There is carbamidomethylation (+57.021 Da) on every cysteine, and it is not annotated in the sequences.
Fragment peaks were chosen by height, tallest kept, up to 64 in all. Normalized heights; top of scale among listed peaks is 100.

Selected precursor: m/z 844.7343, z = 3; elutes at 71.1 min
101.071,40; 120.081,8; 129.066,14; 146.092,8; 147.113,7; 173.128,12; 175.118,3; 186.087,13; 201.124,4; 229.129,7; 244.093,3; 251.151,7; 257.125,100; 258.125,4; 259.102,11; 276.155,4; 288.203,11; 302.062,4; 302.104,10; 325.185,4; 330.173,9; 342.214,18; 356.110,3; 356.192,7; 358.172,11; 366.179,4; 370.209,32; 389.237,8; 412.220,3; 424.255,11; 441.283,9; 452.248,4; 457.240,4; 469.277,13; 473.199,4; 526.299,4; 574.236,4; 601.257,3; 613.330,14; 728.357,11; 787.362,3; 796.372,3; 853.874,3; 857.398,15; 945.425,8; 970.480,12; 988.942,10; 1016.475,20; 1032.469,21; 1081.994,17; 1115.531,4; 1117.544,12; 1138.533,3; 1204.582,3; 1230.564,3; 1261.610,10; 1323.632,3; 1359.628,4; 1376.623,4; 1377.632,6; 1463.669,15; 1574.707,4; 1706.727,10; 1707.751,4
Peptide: AGQIVSGNVDQSDGSFLEDSHLEK
Estimated confidence: 99%
Modified residues: none | Molecular formula: C106H166N30O42 | Cleavages seen: 20 of 23 | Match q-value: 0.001 | Protein match: Ferredoxin-3, chloroplastic (FD3, Q9ZQG8) | Position in protein: 107-130 | Organism: Arabidopsis thaliana | Peptide ends: one end was not made by the enzyme
Fragment ions:
147.113	y1
276.155	y2
389.237	y3
526.299	y4
728.357	y6
857.398	y7
970.480	y8
1117.544	y9
1204.582	y10
1261.610	y11
1376.623	y12
1463.669	y13
796.372	y14(2+)
1706.727	y15
853.874	y15(2+)
988.942	y18(2+)
1032.469	y19(2+)
1081.994	y20(2+)
1138.533	y21(2+)
129.066	b2
257.125	b3
370.209	b4
469.277	b5
613.330	b7
1359.628	y12-NH3
1574.707	y14-NH3
787.362	y14-H2O(2+)
452.248	b5-NH3
101.071	a2
229.129	a3
342.214	a4
441.283	a5
186.087	int. GQ
244.093	int. DQ
251.151	int. HL
259.102	int. SGN
358.172	int. VSGN
120.081	immonium F
1377.632	y12 isotope

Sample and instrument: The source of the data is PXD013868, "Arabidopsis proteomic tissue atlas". The sample was sourced from Arabidopsis thaliana. The sample: strain: Columbia-0; genotype: wild type. Cleavage enzyme: trypsin. Mass spectrometer: Q Exactive HF. Fragmentation method: HCD.